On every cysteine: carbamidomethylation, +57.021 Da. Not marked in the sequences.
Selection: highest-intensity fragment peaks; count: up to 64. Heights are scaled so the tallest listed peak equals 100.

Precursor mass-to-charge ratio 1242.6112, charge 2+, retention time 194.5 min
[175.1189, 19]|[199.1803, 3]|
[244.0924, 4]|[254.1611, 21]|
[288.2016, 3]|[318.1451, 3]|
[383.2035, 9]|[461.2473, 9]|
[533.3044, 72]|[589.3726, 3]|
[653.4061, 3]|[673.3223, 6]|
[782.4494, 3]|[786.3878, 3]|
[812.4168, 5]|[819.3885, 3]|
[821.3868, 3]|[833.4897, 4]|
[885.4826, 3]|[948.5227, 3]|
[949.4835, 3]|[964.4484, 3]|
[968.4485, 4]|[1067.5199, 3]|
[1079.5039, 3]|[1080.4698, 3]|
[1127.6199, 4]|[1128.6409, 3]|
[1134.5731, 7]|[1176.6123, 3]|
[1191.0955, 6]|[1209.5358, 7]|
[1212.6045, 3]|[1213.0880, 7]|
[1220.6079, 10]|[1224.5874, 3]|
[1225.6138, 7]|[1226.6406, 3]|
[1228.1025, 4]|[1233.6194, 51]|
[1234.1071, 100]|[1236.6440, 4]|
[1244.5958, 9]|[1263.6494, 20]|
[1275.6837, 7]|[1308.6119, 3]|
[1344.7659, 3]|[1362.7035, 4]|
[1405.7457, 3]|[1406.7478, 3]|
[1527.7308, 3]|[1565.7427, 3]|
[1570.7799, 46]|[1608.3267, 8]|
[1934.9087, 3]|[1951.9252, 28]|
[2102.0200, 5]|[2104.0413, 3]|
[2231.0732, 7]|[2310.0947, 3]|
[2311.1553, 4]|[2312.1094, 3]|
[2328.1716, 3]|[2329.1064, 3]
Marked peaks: 175.1189 (y1); 244.0924 (int NE); 254.1611 (b2); 288.2016 (y2); 383.2035 (b3); 533.3044 (y5); 819.3885 (b6); 1080.4698 (b8); 1176.6123 (y12); 1209.5358 (b9); 1233.6194 (precursor-H2O++); 1234.1071 (precursor-NH3++); 1275.6837 (y13); 1308.6119 (b10); 1565.7427 (b13); 1934.9087 (b17-NH3); 1951.9252 (b17); 2102.0200 (y19); 2231.0732 (y20); 2310.0947 (b21)
Likeliest peptide: RPESYWFNEVGTVASIDTSGIR
Confidence: strong
Mods: none
Molecular formula: C110H166N30O36
Mass error: -0.1 ppm
Matched intensity: 59%
Bonds covered: 10 of 21
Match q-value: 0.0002
Neutral mass: 2483.208 Da
Order taken from the database: R1-P2, S4-W6, F7-N8, G11-V13, A14-D17, T18-G20

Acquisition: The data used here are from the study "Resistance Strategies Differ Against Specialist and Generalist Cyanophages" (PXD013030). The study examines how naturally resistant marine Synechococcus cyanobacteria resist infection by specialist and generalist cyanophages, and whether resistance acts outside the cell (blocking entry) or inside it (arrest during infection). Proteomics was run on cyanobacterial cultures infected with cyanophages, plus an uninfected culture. Recorded for this sample: organism: Synechococcus; treatment: cyanophage infection. Digested with trypsin. Acquisition: HCD on Q Exactive.